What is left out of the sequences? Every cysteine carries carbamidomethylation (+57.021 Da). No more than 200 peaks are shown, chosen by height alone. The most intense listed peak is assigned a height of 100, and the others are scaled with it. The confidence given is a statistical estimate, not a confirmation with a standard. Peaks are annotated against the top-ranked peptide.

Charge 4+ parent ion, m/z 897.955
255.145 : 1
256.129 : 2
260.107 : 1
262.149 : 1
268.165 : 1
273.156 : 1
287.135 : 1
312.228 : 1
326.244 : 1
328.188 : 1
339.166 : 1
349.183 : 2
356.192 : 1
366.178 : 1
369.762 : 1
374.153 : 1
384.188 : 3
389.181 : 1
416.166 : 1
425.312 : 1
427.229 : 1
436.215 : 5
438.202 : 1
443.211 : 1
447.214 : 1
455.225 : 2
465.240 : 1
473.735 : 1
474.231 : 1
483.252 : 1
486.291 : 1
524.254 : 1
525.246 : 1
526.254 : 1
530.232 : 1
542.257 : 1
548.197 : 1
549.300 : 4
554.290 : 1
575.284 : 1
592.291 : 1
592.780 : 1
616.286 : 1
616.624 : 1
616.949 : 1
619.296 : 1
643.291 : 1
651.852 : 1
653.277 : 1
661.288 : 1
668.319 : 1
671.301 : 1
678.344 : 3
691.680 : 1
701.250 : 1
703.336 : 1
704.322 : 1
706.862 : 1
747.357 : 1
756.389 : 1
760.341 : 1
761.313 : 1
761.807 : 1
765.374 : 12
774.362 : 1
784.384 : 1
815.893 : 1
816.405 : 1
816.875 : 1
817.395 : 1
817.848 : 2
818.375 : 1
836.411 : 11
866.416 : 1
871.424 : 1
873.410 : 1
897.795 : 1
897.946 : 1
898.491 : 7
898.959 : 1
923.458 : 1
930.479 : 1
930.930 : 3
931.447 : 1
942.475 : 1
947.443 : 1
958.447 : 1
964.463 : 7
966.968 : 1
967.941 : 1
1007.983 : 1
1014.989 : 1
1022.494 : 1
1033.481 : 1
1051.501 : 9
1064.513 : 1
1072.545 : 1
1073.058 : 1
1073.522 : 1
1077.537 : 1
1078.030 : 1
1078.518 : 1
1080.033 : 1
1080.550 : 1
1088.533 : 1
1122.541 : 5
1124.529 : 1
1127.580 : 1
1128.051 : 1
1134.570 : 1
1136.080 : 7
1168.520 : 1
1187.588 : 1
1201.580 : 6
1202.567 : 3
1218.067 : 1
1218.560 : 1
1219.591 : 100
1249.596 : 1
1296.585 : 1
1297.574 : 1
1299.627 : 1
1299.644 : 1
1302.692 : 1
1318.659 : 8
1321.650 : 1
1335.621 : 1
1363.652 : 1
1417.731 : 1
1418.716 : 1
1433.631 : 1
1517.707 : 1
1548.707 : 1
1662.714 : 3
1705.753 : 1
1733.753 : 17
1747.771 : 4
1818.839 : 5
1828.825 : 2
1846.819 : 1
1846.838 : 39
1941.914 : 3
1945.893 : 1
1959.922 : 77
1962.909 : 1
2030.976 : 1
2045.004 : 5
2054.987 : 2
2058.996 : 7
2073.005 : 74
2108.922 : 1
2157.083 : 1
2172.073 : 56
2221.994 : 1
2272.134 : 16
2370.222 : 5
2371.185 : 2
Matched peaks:
- 256.129: internal PAS
- 262.149: y2
- 268.165: internal VPA
- 287.135: internal ASQ
- 312.228: internal LVV
- 326.244: internal LLV
- 328.188: b3
- 349.183: y3
- 384.188: internal PASQ
- 425.312: internal LLVV
- 436.215: y4
- 443.211: b4
- 455.225: internal PASQA
- 473.735: y9-H2O++
- 526.254: y10++
- 542.257: internal PASQAS
- 549.300: y5
- 616.286: b17+++
- 616.624: b17+++ isotope
- 661.288: b6
- 678.344: y6
- 691.680: b19+++
- 747.357: y7-H2O
- 765.374: y7
- 774.362: b7
- 836.411: y8
- 947.443: y9-NH3
- 964.463: y9
- 1051.501: y10
- 1077.537: b20-H2O++
- 1078.030: b20-H2O++ isotope
- 1122.541: y11
- 1136.080: b21++
- 1168.520: b11
- 1201.580: y12-H2O
- 1202.567: y12-NH3
- 1219.591: y12
- 1296.585: b12
- 1318.659: y13
- 1417.731: y14
- 1662.714: b15
- 1705.753: a16
- 1733.753: b16
- 1818.839: a17
- 1828.825: b17-H2O
- 1846.838: b17
- 1941.914: b18-H2O
- 1959.922: b18
- 2045.004: a19
- 2054.987: b19-H2O
- 2073.005: b19
- 2172.073: b20
- 2370.222: b22
Proposed sequence: IVDDSMIGEHAQHNDAILLVVVPASQASEISSSR
Confidence: 99%
Modified residues: none | Formula: C152H250N44O54S | Backbone bonds with an ion: 24 of 33 | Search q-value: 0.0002 | Measured neutral mass: 3587.791 Da

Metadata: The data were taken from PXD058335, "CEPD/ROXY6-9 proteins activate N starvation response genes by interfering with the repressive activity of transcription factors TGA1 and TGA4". Organism of origin: Arabidopsis thaliana. Recorded for this sample: strain: Col-0; material: root; treatment: biotin 150 µM, 1 h; extract: streptavidin pull-down of biotinylated proteins. The digestion used trypsin. Measurements were performed with Q Exactive HF as the instrument. Multiply charged fragments may be listed at their singly charged m/z, since the data were charge-deconvoluted.